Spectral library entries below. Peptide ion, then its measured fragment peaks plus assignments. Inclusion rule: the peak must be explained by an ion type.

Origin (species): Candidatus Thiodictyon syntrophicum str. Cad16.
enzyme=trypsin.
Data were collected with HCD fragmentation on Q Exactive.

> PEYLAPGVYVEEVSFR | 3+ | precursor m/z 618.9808
```
• 120.081: 0.14 (imm F)
• 136.075: 1.00 (imm Y)
• 175.119: 0.18 (y1)
• 199.107: 0.08 (a2)
• 390.164: 0.21 (b3)
• 409.218: 0.45 (y3)
• 508.287: 0.19 (y4)
• 546.292: 0.20 (a5)
• 574.286: 0.39 (b5)
• 637.328: 0.44 (y5)
• 766.371: 0.85 (y6)
• 827.427: 0.13 (b8)
• 865.440: 0.25 (y7)
• 990.496: 0.12 (b9)
• 1028.501: 0.43 (y8)
```
Assignment confidence: 99%

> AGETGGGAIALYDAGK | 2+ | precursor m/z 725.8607
```
• 129.066: 0.29 (b2)
• 129.102: 0.07 (y1-H2O)
• 136.075: 0.07 (imm Y)
• 147.113: 0.09 (y1)
• 159.076: 0.06 (int. TG)
• 185.127: 0.08 (int. AI)
• 187.071: 0.30 (int. GE)
• 204.134: 0.11 (y2)
• 213.087: 0.12 (int. ET-H2O)
• 230.113: 0.07 (a3)
• 231.097: 0.12 (int. ET)
• 243.108: 0.07 (int. GGGA)
• 244.093: 0.13 (int. DAG)
• 258.108: 0.28 (b3)
• 270.108: 0.12 (int. GET-H2O)
• 273.121: 0.06 (int. TGGG)
• 275.171: 0.49 (y3)
• 288.119: 0.08 (int. GET)
• 359.155: 0.10 (b4)
• 390.197: 0.44 (y4)
• 455.188: 0.11 (b6-H2O)
• 553.259: 0.51 (y5)
• 583.245: 0.10 (b8-H2O)
• 666.346: 0.35 (y6)
• 737.381: 1.00 (y7)
• 850.465: 0.72 (y8)
• 921.504: 0.31 (y9)
• 978.525: 0.30 (y10)
• 1035.541: 0.50 (y11)
• 1092.567: 0.66 (y12)
• 1193.608: 0.14 (y13)
```
Assignment confidence: 99%

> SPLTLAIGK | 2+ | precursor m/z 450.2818
```
• 129.102: 0.21 (y1-H2O)
• 130.086: 0.07 (y1-NH3)
• 147.113: 0.08 (y1)
• 157.097: 0.77 (a2)
• 183.149: 0.53 (int. PL-CO)
• 185.092: 0.45 (b2)
• 185.128: 0.04 (int. LA)
• 186.124: 0.06 (y2-H2O)
• 187.108: 0.05 (y2-NH3)
• 187.144: 0.08 (int. LT-CO)
• 197.129: 0.08 (int. LT-H2O)
• 204.134: 0.63 (y2)
• 211.144: 0.16 (int. PL)
• 215.139: 0.19 (int. LT)
• 268.165: 0.06 (int. TLA-H2O)
• 280.166: 0.18 (b3-H2O)
• 286.176: 0.30 (int. TLA)
• 298.176: 0.07 (b3)
• 310.212: 0.06 (int. LTL-H2O)
• 312.190: 0.06 (int. PLT)
• 317.218: 0.42 (y3)
• 328.223: 0.05 (int. LTL)
• 388.255: 0.34 (y4)
• 397.760: 0.24 (y8-H2O 2+)
• 399.260: 0.24 (int. LTLA)
• 406.766: 0.45 (y8 2+)
• 501.339: 0.30 (y5)
• 602.387: 1.00 (y6)
• 715.472: 0.61 (y7)
• 812.517: 0.05 (y8)
```
Assignment confidence: 99%

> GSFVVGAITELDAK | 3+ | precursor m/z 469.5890
```
• 120.081: 0.96 (imm F)
• 129.102: 0.19 (y1-H2O)
• 145.061: 0.08 (b2)
• 147.113: 0.12 (y1)
• 200.140: 0.09 (y2-H2O)
• 218.150: 0.59 (y2)
• 219.149: 0.16 (int. FV-CO)
• 228.133: 0.10 (int. VGA)
• 231.097: 0.47 (int. TE)
• 247.143: 0.20 (int. FV)
• 274.118: 0.18 (b3-H2O)
• 292.128: 0.12 (b3)
• 333.176: 0.35 (y3)
• 446.260: 0.49 (y4)
• 557.289: 0.13 (y5-H2O)
• 575.303: 0.52 (y5)
• 600.314: 0.12 (b7-H2O)
• 676.350: 1.00 (y6)
• 917.488: 0.20 (y9)
```
Assignment confidence: 99%